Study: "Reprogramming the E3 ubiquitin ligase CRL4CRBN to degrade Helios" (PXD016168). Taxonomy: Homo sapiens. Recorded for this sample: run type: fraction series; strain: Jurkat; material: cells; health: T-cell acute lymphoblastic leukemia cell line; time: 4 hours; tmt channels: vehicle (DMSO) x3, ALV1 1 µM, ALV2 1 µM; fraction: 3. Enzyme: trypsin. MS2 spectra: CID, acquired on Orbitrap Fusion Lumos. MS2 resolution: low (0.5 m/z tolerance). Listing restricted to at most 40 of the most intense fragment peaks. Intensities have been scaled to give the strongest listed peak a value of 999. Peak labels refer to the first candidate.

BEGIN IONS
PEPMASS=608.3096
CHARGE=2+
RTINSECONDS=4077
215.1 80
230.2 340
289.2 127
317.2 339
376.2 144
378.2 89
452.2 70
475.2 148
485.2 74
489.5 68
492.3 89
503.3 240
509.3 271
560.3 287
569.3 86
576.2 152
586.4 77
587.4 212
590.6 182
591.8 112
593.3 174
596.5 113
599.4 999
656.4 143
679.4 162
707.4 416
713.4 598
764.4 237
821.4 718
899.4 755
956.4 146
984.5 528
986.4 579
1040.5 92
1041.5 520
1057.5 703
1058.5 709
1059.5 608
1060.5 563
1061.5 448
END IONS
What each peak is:
452.2 → y4+
509.3 → y5+
656.4 → y6+
713.4 → y7+
899.4 → y8+
317.2 → b1+
503.3 → b2+
560.3 → b3+
707.4 → b4+
764.4 → b5+
821.4 → b6+
984.5 → b7+
1041.5 → b8+
215.1 → y2-NH3+
378.2 → y3-NH3+
492.3 → y5-NH3+
485.2 → b2-H2O+
289.2 → a1+
475.2 → a2+
679.4 → a4+
599.4 → p-H2O++
Peptide call: (tmt)-SWGFGGYGR
Probability: 99%
Theoretical neutral mass: 1214.6035 Da
Precursor error: +0.9 ppm
Explained intensity: 56%
Cleavages seen: 8 of 8
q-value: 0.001
Protein: Protein RCC2 (RCC2, Q9P258)
Residues: 353-361
Organism: Homo sapiens
Peptide ends: one end was not made by the enzyme
Residues whose order the peaks leave open: none